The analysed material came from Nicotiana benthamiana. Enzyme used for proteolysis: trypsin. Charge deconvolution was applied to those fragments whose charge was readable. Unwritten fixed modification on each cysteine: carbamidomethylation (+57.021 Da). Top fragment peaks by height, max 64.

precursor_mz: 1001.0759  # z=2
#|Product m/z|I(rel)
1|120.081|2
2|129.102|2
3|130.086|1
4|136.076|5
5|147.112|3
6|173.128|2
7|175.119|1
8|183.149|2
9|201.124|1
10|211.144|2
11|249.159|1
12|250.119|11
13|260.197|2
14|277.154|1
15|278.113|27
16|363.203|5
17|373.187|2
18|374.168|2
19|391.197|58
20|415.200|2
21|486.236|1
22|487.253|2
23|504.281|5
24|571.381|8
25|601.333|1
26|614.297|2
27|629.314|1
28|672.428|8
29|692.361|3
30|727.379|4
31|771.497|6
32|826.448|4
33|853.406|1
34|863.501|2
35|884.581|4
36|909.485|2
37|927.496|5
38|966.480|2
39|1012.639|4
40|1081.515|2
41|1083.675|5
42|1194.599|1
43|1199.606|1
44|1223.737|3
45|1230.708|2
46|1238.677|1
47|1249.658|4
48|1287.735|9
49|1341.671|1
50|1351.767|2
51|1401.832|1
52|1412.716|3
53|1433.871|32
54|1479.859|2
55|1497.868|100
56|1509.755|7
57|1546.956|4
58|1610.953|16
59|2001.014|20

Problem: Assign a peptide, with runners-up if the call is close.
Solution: NYLLPLGM(ox)AQIVTPTLLK 0.99

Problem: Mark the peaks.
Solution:
m/z 129.102: y1-H2O
m/z 130.086: y1-NH3
m/z 136.076: imm Y
m/z 147.112: y1
m/z 173.128: internal VT-CO
m/z 183.149: internal LP-CO
m/z 201.124: internal VT
m/z 211.144: internal LP
m/z 249.159: internal YL-CO
m/z 250.119: a2
m/z 260.197: y2
m/z 277.154: internal YL
m/z 278.113: b2
m/z 363.203: a3
m/z 373.187: b3-H2O
m/z 374.168: b3-NH3
m/z 391.197: b3
m/z 415.200: internal PLGM(ox)
m/z 486.236: internal PLGM(ox)A
m/z 487.253: b4-NH3
m/z 504.281: b4
m/z 571.381: y5
m/z 601.333: b5
m/z 614.297: internal PLGM(ox)AQ
m/z 672.428: y6
m/z 771.497: y7
m/z 884.581: y8
m/z 1012.639: y9
m/z 1083.675: y10
m/z 1223.737: y12-CH4SO
m/z 1230.708: y11
m/z 1287.735: y12
m/z 1433.871: y14-CH4SO
m/z 1479.859: y14-H2O
m/z 1497.868: y14
m/z 1546.956: y15-CH4SO
m/z 1610.953: y15

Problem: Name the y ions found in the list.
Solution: y1, y2, y5, y6, y7, y8, y9, y10, y11, y12, y14 and y15.

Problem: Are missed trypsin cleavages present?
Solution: Zero.

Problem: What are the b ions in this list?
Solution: b2, b3, b4 and b5.